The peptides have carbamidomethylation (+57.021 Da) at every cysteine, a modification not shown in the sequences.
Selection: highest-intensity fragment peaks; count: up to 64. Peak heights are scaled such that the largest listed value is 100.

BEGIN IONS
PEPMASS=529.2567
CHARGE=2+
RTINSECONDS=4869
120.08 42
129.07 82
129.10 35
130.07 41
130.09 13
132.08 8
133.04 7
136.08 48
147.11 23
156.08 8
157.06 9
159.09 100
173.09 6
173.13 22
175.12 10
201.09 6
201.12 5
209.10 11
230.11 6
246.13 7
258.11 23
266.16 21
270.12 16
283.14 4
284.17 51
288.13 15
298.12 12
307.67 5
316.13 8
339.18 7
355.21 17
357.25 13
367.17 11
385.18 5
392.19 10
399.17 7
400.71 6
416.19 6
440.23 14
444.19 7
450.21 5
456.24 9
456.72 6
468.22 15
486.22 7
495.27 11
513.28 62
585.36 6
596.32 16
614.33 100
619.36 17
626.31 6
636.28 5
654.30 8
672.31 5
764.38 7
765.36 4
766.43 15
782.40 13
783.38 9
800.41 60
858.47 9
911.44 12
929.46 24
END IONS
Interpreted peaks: 147.11 y1, 284.17 y2, 355.21 y3, 513.28 y5, 614.33 y6, 307.67 y6^2, 800.41 y7, 400.71 y7^2, 129.07 b2, 258.11 b3, 444.19 b4, 129.10 y1-H2O, 130.09 y1-NH3, 266.16 y2-H2O, 495.27 y5-H2O, 596.32 y6-H2O, 782.40 y7-H2O, 783.38 y7-NH3, 392.19 y7-NH3^2, 911.44 y8-H2O, 230.11 a3, 416.19 a4, 173.09 int TA, 201.09 int AE, 209.10 int AH, 270.12 int WT-H2O, 288.13 int WT, 298.12 int EW-H2O, 316.13 int EW, 367.17 int GTAH, 159.09 imm. W
Hits:
1) GAEWTGTAHK (prob. 99%)
PTMs: none | Calculated mass: 1056.4989 Da | Matched intensity: 66% | Cleavages seen: 7 of 9 | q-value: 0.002 | Observed mass: 1056.499 Da | Peptide ends: one end was not made by the enzyme

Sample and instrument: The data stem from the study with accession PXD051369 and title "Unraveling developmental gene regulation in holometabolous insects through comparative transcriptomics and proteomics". The material is from Bombyx mori. Sample details: material: whole animal; time: egg, freshly laid (white); stage: egg. The proteins had been digested by trypsin. Recorded with HCD fragmentation (instrument: Orbitrap Exploris 480).